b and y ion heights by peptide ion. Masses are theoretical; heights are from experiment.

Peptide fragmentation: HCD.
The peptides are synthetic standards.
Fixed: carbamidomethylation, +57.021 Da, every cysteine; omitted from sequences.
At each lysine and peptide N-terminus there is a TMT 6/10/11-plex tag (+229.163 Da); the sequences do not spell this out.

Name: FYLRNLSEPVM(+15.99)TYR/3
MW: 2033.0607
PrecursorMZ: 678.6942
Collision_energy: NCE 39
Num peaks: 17
175.119 689 y1
338.182 310 y2
377.239 241 b1
405.247 241 b4^2
439.230 138 y3
462.269 172 b5^2
518.811 69 b6^2
540.302 379 b2
562.327 138 b7^2
626.848 999 b8^2
653.386 241 b3
675.374 379 b9^2
724.909 448 b10^2
782.387 103 y6
798.426 103 b11^2
829.422 34 y13^2
1252.689 69 b8

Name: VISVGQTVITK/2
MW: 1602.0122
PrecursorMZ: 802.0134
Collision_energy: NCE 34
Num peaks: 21
329.239 999 b1
376.276 410 y1
442.323 679 b2
477.323 579 y2
529.355 519 b3
590.407 420 y3
628.423 370 b4
637.898 10 y10^2
685.445 150 b5
689.476 190 y4
790.524 260 y5
813.503 210 b6
914.551 160 b7
918.582 90 y6
975.604 460 y7
1013.619 160 b8
1074.672 120 y8
1126.703 130 b9
1161.704 300 y9
1227.751 60 b10
1274.788 270 y10

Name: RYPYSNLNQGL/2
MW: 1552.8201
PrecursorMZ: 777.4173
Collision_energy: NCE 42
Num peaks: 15
132.102 180 y1
189.123 70 y2
386.271 440 b1
431.225 30 y4
448.745 200 b5^2
505.766 999 b6^2
549.335 110 b2
562.309 180 b7^2
619.330 440 b8^2
683.359 80 b9^2
809.451 50 b4
896.483 90 b5
1010.526 470 b6
1123.610 50 b7
1237.653 180 b8

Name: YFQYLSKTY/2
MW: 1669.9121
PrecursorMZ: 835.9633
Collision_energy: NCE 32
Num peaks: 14
393.234 999 b1
540.302 490 b2
640.387 410 y3
668.361 829 b3
694.903 639 b7^2
727.419 849 y4
745.426 460 b8^2
831.424 829 b4
840.503 679 y5
944.508 639 b5
1003.566 719 y6
1031.540 270 b6
1131.625 480 y7
1278.693 859 y8

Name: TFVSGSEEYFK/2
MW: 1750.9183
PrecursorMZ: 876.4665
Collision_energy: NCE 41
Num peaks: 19
331.218 999 b1
376.276 490 y1
478.286 839 b2
523.344 300 y2
577.355 380 b3
664.387 160 b4
686.407 190 y3
721.408 120 b5
808.440 140 b6
815.450 70 y4
937.483 180 b7
944.493 30 y5
1031.525 30 y6
1066.525 160 b8
1088.546 40 y7
1175.578 60 y8
1229.589 30 b9
1274.647 20 y9
1421.715 10 y10

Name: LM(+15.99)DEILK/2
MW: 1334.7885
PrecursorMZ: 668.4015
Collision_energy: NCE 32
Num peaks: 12
343.254 689 b1
376.276 689 y1
489.360 470 y2
490.290 100 b2
602.444 360 y3
605.317 490 b3
731.486 999 y4
734.359 200 b4
846.513 280 y5
847.443 180 b5
960.527 190 b6
993.549 190 y6

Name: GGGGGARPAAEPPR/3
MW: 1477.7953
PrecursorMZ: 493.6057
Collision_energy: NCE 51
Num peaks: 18
175.119 999 y1
272.172 260 y2
287.192 50 b1
344.213 50 b2
369.224 799 y3
371.712 110 b7^2
401.235 90 b3
420.238 50 b8^2
455.756 140 b9^2
458.256 370 b4
491.275 90 b10^2
515.278 619 b5
555.796 50 b11^2
569.304 110 y5
586.315 180 b6
604.323 60 b12^2
640.341 120 y6
737.394 230 y7

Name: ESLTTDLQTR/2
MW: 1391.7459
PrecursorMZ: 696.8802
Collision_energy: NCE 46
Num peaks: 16
175.119 689 y1
276.167 190 y2
359.213 529 b1
367.196 40 y6^2
404.225 110 y3
446.245 639 b2
517.309 999 y4
559.329 440 b3
660.377 230 b4
733.384 60 y6
761.424 80 b5
834.432 60 y7
876.451 769 b6
947.516 30 y8
989.535 30 b7
1034.548 90 y9

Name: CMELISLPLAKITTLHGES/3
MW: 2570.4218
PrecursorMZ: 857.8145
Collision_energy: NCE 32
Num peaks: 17
429.173 256 y4
542.257 46 y5
643.305 46 y6
650.284 93 b3
744.352 93 y7
748.438 186 y12^2
763.368 139 b4
804.980 46 y13^2
858.004 999 b11^2
876.452 93 b5
914.546 116 b12^2
963.484 116 b6
965.070 139 b13^2
1015.593 186 b14^2
1072.135 256 b15^2
1076.568 116 b7
1495.868 46 y12

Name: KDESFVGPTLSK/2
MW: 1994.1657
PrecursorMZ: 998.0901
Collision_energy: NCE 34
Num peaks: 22
376.276 470 y1
463.308 490 y2
576.392 240 y3
582.837 70 b6^2
587.428 300 b1
611.348 120 b7^2
677.440 30 y4
702.455 659 b2
710.398 90 b9^2
766.940 50 b10^2
774.492 360 y5
810.456 40 b11^2
831.514 999 y6
918.530 170 b4
930.582 250 y7
1065.598 310 b5
1077.651 110 y8
1164.683 480 y9
1221.688 180 b7
1293.725 140 y10
1419.788 30 b9
1532.872 50 b10

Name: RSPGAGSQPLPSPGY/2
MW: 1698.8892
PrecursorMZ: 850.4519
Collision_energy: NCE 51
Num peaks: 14
182.081 320 y1
239.103 330 y2
336.155 999 y3
386.271 529 b1
421.738 190 b7^2
423.187 130 y4
473.303 130 b2
485.767 310 b8^2
534.293 30 b9^2
627.378 80 b4
698.415 70 b5
755.436 110 b6
842.468 380 b7
970.527 130 b8

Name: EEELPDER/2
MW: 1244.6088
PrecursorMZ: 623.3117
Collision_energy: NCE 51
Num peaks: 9
175.119 889 y1
304.162 999 y2
359.213 360 b1
419.188 20 y3
488.255 519 b2
516.241 40 y4
617.298 410 b3
629.325 30 y5
730.382 40 b4

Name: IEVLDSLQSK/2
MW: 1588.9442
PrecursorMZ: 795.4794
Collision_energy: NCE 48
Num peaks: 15
343.254 480 b1
376.276 210 y1
463.308 230 y2
472.297 999 b2
571.365 310 b3
591.366 120 y3
684.449 90 b4
704.450 50 y4
791.482 90 y5
799.476 330 b5
886.508 100 b6
906.509 30 y6
999.592 10 b7
1019.593 20 y7
1247.704 10 y9

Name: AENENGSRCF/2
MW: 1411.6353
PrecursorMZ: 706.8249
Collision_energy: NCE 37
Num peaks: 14
301.207 500 b1
326.117 589 y2
430.250 669 b2
544.270 999 b8^2
624.285 380 b9^2
626.271 240 y5
673.335 739 b4
740.314 649 y6
787.378 589 b5
844.400 529 b6
869.357 240 y7
931.432 559 b7
983.400 659 y8
1112.443 599 y9